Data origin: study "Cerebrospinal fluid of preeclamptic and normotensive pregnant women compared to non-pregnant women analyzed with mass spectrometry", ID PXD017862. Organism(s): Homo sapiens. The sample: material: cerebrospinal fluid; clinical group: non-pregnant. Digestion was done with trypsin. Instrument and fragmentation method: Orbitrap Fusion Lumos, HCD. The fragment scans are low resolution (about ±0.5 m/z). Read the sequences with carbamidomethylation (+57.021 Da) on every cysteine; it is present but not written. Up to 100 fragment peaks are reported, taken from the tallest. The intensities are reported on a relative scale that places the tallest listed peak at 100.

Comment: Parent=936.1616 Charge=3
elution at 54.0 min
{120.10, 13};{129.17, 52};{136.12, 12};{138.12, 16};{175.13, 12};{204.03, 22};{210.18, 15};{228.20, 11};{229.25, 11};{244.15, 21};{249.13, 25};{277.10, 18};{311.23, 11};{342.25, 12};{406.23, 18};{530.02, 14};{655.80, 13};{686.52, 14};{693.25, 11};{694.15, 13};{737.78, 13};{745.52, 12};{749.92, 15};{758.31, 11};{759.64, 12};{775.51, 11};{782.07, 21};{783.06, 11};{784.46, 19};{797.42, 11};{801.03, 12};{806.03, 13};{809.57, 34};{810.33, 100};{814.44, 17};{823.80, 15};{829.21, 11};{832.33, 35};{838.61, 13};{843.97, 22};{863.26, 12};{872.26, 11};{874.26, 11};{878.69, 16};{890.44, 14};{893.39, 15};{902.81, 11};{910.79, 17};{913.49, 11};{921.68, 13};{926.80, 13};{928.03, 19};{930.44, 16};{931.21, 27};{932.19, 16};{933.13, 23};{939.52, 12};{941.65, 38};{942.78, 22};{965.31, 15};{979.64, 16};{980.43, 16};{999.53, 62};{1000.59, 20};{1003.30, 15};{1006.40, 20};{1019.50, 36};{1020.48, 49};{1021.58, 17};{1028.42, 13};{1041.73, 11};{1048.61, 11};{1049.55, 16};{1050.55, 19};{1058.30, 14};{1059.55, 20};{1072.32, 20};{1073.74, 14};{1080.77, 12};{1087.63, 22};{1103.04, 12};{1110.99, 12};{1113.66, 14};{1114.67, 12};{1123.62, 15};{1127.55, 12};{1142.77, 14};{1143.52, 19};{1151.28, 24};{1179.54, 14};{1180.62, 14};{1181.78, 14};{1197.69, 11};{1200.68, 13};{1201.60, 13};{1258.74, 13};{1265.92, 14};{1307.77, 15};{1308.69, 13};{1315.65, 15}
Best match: YLEVQYKPQVHIQ[Deamidated]MTYPLQGLTR
Confidence: 0.75
Runners-up: YLEVQYKPQVHIQMTYPLQGLTR at M+1 (prob. 0.15)
Measured neutral mass: 2805.463 Da
Marked peaks for the first candidate: imm. Y = 136.12; y1 = 175.13; a2 = 249.13; b2 = 277.10; b3 = 406.23; b12++ = 749.92; y7 = 784.46; b13++ = 814.44; y15++ = 893.39; y16++ = 941.65; y9 = 1048.61; y18++ = 1087.63; y10 = 1179.54